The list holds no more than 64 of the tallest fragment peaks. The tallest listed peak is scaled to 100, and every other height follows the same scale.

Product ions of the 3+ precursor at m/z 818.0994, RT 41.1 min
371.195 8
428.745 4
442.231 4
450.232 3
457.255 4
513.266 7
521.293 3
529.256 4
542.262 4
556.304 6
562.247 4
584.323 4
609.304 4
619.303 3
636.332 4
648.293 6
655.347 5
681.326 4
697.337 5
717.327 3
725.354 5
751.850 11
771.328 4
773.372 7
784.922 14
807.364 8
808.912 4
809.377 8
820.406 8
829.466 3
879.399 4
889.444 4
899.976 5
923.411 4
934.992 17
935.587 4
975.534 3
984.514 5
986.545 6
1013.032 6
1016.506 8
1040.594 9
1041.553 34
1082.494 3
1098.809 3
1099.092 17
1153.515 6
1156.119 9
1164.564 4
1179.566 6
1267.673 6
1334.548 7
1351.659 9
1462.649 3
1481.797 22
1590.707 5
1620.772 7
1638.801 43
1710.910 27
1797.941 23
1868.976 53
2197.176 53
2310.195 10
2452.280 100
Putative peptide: AALDGGVASAASPESKPSPGTKGQLR
How sure: 90%
Competing matches: none
Precursor mass error: +1.9 ppm
Bond coverage: 10 of 25
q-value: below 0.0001
Organism: Homo sapiens
Residues the ladder does not order: L3-D4, P13-K16, P17-R26
Peak annotations:
| m/z | ion |
|---|---|
| 371.195 | b(4) |
| 442.231 | int(PESK) |
| 655.347 | b(8) |
| 784.922 | y(15)++ |
| 934.992 | y(19)++ |
| 975.534 | y(20)-H2O++ |
| 984.514 | y(20)++ |
| 1013.032 | y(21)++ |
| 1040.594 | y(10) |
| 1041.553 | y(22)++ |
| 1179.566 | b(14)-H2O |
| 1481.797 | y(14) |
| 1710.910 | y(17) |
| 1797.941 | y(18) |
| 1868.976 | y(19) |
| 2310.195 | y(24) |
| 2452.280 | p |

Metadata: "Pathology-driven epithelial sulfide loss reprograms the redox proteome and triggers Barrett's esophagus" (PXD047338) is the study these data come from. The origin of the sample is Homo sapiens. Sample conditions: material: esophageal biopsy. Protease for the digest: trypsin. Instrument = timsTOF Pro 2.